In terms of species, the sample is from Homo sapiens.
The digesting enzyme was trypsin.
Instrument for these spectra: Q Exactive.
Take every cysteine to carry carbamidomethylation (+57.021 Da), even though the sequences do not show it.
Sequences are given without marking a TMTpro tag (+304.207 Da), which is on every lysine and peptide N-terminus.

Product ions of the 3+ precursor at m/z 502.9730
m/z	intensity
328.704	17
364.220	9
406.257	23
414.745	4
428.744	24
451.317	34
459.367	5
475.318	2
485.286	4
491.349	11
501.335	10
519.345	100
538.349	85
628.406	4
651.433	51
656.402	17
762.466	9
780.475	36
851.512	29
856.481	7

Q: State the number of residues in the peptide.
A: It has 8 residues.

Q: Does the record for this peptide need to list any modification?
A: Modifications to report: none.

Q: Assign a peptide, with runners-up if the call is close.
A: TIHAELSK 90%

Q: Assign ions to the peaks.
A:
y1	451.317
y2	538.349
y3	651.433
y4	780.475
y5	851.512
b1	406.257
b2	519.345
b3	656.402
b3++	328.704
b4++	364.220
b5	856.481
b5++	428.744
b6++	485.286
y4-H2O	762.466
b2-H2O	501.335
a2	491.349
a3	628.406

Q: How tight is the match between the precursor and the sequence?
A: Calculated m/z 502.9760 implies an error of -6.0 ppm.

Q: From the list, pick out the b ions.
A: b1, b2, b3, b4, b5 and b6.

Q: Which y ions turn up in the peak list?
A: y1, y2, y3, y4 and y5.

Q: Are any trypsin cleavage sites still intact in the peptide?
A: No missed sites.